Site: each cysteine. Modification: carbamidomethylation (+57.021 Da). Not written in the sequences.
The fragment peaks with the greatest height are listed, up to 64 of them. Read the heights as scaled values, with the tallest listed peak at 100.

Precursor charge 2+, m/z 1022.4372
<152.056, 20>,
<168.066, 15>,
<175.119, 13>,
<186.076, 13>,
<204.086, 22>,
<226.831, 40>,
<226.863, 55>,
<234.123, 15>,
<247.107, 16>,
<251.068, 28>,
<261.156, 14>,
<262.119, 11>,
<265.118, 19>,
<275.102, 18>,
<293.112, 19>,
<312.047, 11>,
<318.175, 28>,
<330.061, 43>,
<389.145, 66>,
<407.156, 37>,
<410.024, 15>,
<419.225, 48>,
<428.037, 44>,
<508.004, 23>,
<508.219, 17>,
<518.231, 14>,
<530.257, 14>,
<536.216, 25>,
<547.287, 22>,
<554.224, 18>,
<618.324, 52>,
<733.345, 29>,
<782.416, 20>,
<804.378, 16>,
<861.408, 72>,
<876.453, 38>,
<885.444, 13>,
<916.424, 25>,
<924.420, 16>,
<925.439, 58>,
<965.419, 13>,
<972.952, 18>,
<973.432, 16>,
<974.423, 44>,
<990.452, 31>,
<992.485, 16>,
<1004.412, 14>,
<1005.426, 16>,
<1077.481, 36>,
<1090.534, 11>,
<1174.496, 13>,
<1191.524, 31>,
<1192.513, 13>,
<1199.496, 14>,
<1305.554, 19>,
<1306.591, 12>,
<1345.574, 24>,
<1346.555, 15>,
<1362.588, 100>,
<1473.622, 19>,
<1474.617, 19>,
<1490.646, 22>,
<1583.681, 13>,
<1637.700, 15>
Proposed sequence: EYNFQGNNSEGADAQTGNK
Estimated confidence: secure, 99%
Not ruled out: none
Calculated mass: 2042.8566 Da | Intensity explained: 53% | Bond coverage: 16 of 18 | Taxon: Escherichia coli | Measured neutral mass: 2042.860 Da | Peptide ends: one end was not made by the enzyme | Stretches of unproven order: E1-Y2, N18-K19
Fragment assignments:
<152.056, 20> = unknown,
<168.066, 15> = unknown,
<175.119, 13> = unknown,
<186.076, 13> = unknown,
<204.086, 22> = unknown,
<226.831, 40> = unknown,
<226.863, 55> = unknown,
<234.123, 15> = int. NF-CO,
<247.107, 16> = unknown,
<251.068, 28> = unknown,
<261.156, 14> = y2,
<262.119, 11> = int. NF,
<265.118, 19> = a2,
<275.102, 18> = b2-H2O,
<293.112, 19> = b2,
<312.047, 11> = unknown,
<318.175, 28> = y3,
<330.061, 43> = unknown,
<389.145, 66> = b3-H2O,
<407.156, 37> = b3,
<410.024, 15> = unknown,
<419.225, 48> = y4,
<428.037, 44> = unknown,
<508.004, 23> = unknown,
<508.219, 17> = unknown,
<518.231, 14> = unknown,
<530.257, 14> = y5-NH3,
<536.216, 25> = b4-H2O,
<547.287, 22> = y5,
<554.224, 18> = b4,
<618.324, 52> = y6,
<733.345, 29> = y7,
<782.416, 20> = unknown,
<804.378, 16> = y8,
<861.408, 72> = y9,
<876.453, 38> = unknown,
<885.444, 13> = unknown,
<916.424, 25> = unknown,
<924.420, 16> = unknown,
<925.439, 58> = unknown,
<965.419, 13> = unknown,
<972.952, 18> = unknown,
<973.432, 16> = y10-NH3,
<974.423, 44> = unknown,
<990.452, 31> = y10,
<992.485, 16> = unknown,
<1004.412, 14> = unknown,
<1005.426, 16> = unknown,
<1077.481, 36> = y11,
<1090.534, 11> = unknown,
<1174.496, 13> = y12-NH3,
<1191.524, 31> = y12,
<1192.513, 13> = unknown,
<1199.496, 14> = unknown,
<1305.554, 19> = y13,
<1306.591, 12> = unknown,
<1345.574, 24> = y14-NH3,
<1346.555, 15> = unknown,
<1362.588, 100> = y14,
<1473.622, 19> = y15-NH3,
<1474.617, 19> = y15-NH3 M+1,
<1490.646, 22> = y15,
<1583.681, 13> = unknown,
<1637.700, 15> = y16

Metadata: The specimen is from Escherichia coli. Proteins were subjected to digestion with trypsin. Frag. method: HCD.